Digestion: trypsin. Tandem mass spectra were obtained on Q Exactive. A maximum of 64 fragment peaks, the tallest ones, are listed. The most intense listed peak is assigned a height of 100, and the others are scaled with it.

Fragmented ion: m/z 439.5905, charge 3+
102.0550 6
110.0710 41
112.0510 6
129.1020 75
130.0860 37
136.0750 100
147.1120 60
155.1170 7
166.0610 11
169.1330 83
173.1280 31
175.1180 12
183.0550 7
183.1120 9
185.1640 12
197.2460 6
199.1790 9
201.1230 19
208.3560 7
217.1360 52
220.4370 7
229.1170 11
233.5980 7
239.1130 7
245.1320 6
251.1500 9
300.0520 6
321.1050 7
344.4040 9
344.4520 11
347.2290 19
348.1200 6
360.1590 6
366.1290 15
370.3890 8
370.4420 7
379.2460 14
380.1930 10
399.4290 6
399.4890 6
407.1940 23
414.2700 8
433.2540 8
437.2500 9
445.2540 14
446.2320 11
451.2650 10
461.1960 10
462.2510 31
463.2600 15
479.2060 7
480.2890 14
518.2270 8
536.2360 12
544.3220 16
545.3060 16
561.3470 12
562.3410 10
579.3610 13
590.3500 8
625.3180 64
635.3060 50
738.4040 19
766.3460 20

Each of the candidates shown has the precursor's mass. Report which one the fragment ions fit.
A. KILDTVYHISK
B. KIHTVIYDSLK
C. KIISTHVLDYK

KIHTVIYDSLK, listed as B.

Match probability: 0.99
Annotation:
m/z 110.07: imm H
m/z 129.10: y1-H2O
m/z 130.09: y1-NH3
m/z 136.08: imm Y
m/z 147.11: y1
m/z 347.23: y3
m/z 348.12: YDS-H2O internal
m/z 366.13: YDS internal
m/z 379.25: b3
m/z 451.27: IHTV internal
m/z 462.25: y4
m/z 463.26: b4-NH3
m/z 480.29: b4
m/z 561.35: b5-H2O
m/z 562.34: b5-NH3
m/z 579.36: b5
m/z 625.32: y5
m/z 738.40: y6